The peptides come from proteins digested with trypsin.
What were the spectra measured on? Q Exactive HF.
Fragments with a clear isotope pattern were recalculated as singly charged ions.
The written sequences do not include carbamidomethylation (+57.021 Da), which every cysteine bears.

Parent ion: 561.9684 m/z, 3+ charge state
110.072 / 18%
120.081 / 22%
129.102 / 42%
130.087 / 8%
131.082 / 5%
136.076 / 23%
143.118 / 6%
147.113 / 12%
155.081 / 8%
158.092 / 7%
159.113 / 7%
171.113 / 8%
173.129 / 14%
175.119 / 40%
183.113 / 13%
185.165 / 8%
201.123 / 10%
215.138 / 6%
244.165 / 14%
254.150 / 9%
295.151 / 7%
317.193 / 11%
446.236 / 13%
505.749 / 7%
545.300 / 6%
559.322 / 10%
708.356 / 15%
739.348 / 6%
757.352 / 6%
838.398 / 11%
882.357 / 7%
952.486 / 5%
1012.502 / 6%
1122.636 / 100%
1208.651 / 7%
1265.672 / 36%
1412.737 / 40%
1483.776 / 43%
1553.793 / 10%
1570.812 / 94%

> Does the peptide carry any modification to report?
The answer is no.

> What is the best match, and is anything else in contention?
ISAFGHRENIIEAAR
Confidence in the match: 0.99

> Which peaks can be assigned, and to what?
175.119 -> y1, 317.193 -> y3, 446.236 -> y4, 559.322 -> y5, 1208.651 -> y10, 1265.672 -> y11, 1412.737 -> y12, 1483.776 -> y13, 1570.812 -> y14, 201.123 -> b2, 1012.502 -> b9, 158.092 -> y1-NH3, 1553.793 -> y14-NH3, 183.113 -> b2-H2O, 254.150 -> b3-H2O, 173.129 -> a2, 244.165 -> a3, 110.072 -> imm. H, 120.081 -> imm. F

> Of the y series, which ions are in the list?
y1, y3, y4, y5, y10, y11, y12, y13 and y14.

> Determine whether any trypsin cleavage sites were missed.
1: after R7.

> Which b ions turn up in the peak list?
b2 and b9.